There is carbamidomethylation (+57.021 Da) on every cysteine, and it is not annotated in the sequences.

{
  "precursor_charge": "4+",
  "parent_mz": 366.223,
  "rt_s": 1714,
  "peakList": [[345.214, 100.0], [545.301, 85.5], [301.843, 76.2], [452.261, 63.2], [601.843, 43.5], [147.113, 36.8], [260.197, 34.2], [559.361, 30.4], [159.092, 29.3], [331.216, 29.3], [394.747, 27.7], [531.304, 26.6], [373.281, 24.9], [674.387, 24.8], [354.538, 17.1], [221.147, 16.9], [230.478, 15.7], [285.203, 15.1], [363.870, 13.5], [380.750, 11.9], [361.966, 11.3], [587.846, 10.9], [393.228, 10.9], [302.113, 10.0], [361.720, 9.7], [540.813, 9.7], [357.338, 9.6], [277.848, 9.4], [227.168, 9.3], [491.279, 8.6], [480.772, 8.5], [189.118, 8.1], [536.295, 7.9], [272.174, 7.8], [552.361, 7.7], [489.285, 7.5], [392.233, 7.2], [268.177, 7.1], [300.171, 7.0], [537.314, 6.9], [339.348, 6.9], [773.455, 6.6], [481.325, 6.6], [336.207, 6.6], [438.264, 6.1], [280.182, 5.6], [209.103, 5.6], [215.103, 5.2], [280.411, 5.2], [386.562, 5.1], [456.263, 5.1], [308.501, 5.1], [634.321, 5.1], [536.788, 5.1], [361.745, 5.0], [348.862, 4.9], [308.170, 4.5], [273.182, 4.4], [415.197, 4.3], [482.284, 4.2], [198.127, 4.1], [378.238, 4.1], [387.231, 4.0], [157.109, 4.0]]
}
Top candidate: RKPVAHVDWLLK 99%
PTMs: none
Monoisotopic mass: 1460.8616 Da
Share of listed intensity explained: 76%
Bonds covered: 10 of 11
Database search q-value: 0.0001
Organism: Toxoplasma gondii
Precursor neutral mass: 1460.863 Da
Order taken from the database: R1-K2
Explained peaks: y1 (147.113), W immonium (159.092), internal AH (209.103), internal VD (215.103), b6+++ (230.478), y2 (260.197), b2-NH3 (268.177), internal WL-CO (272.174), y4++ (280.182), b2 (285.203), internal WL (300.171), b8+++ (301.843), internal DW (302.113), internal VAH (308.170), b6-H2O++ (336.207), b6++ (345.214), p-H2O++++ (361.720), p-NH3++++ (361.966), b9+++ (363.870), y3 (373.281), y6++ (387.231), y10+++ (393.228), b7++ (394.747), internal DWL (415.197), b8++ (452.261), b4 (481.325), y8++ (491.279), b9-H2O++ (536.295), b9-NH3++ (536.788), y9++ (540.813), b9++ (545.301), b5 (552.361), y4 (559.361), b10++ (601.843), y5 (674.387), y6 (773.455)

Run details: The specimen is from Toxoplasma gondii ME49. Recorded for this sample: extract: streptavidin enrichment of biotinylated proteins, in-gel tryptic digest. Digestion: trypsin.